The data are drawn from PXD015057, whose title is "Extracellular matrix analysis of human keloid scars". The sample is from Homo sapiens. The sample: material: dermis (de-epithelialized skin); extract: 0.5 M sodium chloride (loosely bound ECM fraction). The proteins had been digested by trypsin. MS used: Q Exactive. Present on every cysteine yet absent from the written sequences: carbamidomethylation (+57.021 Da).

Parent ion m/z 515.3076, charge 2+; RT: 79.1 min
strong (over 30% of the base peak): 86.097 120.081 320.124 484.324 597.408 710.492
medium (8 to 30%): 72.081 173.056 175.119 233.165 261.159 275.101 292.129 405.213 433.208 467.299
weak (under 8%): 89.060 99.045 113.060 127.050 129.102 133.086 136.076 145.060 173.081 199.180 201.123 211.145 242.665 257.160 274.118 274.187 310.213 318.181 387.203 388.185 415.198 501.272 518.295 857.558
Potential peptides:
  NIKKLEER [0.55]
  none of these [0.45]
Observed mass: 1028.601 Da
Identified fragments: 86.097 = immonium L/I, 175.119 = y1, 242.665 = b4²⁺, 415.198 = y3-H2O, 433.208 = y3, 467.299 = b4-NH3, 484.324 = b4, 597.408 = b5